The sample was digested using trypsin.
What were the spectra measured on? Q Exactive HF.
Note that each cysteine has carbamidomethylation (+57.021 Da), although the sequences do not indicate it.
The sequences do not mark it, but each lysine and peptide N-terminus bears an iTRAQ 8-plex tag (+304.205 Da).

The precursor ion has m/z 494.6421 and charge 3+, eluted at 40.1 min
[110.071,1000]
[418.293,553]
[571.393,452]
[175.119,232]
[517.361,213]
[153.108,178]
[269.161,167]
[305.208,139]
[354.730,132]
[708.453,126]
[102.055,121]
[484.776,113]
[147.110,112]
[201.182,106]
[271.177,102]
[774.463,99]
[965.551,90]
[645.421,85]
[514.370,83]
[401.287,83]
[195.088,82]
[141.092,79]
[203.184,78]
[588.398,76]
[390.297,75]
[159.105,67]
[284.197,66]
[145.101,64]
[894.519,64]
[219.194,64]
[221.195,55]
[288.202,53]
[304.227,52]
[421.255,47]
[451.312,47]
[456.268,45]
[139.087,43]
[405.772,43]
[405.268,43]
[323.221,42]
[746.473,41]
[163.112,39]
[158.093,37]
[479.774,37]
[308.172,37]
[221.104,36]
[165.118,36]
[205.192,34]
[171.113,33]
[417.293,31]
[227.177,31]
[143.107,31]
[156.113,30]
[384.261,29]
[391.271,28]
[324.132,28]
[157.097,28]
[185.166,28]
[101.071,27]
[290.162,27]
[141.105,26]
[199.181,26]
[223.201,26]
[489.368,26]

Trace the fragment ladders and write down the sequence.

The 3+ precursor at m/z 494.6421 corresponds to a neutral mass of 1480.904 Da.

In the y series, reading runs from the C-terminus and begins at water plus a proton (19.018):
y1 175.119: +156.101 = R
y2 288.202: +113.083 = L/I
y3 401.287: +113.085 = L/I
y4 514.370: +113.083 = L/I
y5 571.393: +57.023 = G
y6 708.453: +137.060 = H
y 894.519: +186.066 = tentatively W, or A + D, or E + G, order unknown
y 965.551: +71.032 = A
Spacing between the final y ion and MH+: 516.36 = tentatively L/I + V, after taking off the terminal +304.21, order unknown

b-ion series, N-terminus onward, starting at 1.007 (a proton):
b1 418.293: +417.286 = L/I with the terminal +304.21
b2 517.361: +99.068 = V
b3 588.398: +71.037 = A
b4 645.421: +57.023 = G
b5 774.463: +129.042 = E

Sequence matched: LVAGEHGLIIR (theoretical mass 1480.903 Da). The mass differences alone cannot distinguish L from I.

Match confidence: almost certain, 99%
Fragment matches: 175.12: y1, 288.20: y2, 401.29: y3, 514.37: y4, 571.39: y5, 708.45: y6, 354.73: y6^2, 894.52: y8, 965.55: y9, 418.29: b1, 517.36: b2, 588.40: b3, 645.42: b4, 774.46: b5, 456.27: b6^2, 484.78: b7^2, 158.09: y1-17, 271.18: y2-17, 384.26: y3-17, 390.30: a1, 489.37: a2, 746.47: a5, 171.11: int VA, 195.09: int HG, 199.18: int LI-28, 227.18: int LI, 284.20: int GLI, 308.17: int HGL, 324.13: int GEH, 421.26: int HGLI, 102.06: imm E, 110.07: imm H